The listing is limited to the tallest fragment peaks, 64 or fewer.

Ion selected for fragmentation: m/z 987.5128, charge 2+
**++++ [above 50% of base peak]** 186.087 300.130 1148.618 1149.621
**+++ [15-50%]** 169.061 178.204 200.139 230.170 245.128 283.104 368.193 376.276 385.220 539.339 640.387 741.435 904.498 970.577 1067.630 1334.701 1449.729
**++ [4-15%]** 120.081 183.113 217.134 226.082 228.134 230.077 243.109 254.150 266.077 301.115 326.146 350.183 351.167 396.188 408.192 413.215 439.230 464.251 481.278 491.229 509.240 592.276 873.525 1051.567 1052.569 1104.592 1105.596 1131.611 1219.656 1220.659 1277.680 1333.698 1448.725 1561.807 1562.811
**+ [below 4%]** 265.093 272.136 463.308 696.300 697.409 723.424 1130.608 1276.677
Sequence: GQNILDGGAPFYTTYK(tmt)
Conf.: almost certain
Elemental formula: C88[13C]4H137N20[15N]O27
Theoretical neutral mass: 1973.0097 Da
Mass error: +0.7 ppm
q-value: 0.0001
Source protein: Alpha-methylacyl-CoA racemase (Amacr, O09174)
Residues: 208-223
Protein's organism: Mus musculus
Measured neutral mass: 1973.011 Da
Residues whose order the peaks leave open: G1-Q2
Fragment assignments: {"y1": 376.28, "y2": 539.34, "y3": 640.39, "y4": 741.44, "y5": 904.50, "y6": 1051.57, "y7": 1148.62, "y8": 1219.66, "y9": 1276.68, "y10": 1333.70, "y11": 1448.73, "y12": 1561.81, "b2": 186.09, "b3": 300.13, "b4": 413.22, "y4-H2O": 723.42, "y7-H2O": 1130.61, "b2-NH3": 169.06, "b3-NH3": 283.10, "b4-NH3": 396.19, "a3": 272.14, "a4": 385.22, "int(NI-CO)": 200.14, "int(PF-CO)": 217.13, "int(NI)": 228.13, "int(DGG)": 230.08, "int(QN)": 243.11, "int(PF)": 245.13, "int(DGGA)": 301.12, "int(PFY)": 408.19, "int(PFYT)": 509.24, "Imm-F": 120.08, "cleaved tag": 230.17, "y6 isotope": 1052.57}

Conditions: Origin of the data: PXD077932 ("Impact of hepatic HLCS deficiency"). Taxonomy: Mus musculus. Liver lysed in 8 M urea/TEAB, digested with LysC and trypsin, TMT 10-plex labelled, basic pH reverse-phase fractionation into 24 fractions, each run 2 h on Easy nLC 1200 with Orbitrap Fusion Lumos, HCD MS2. Digest: trypsin. Fragmentation by HCD; spectra measured on Orbitrap Fusion Lumos.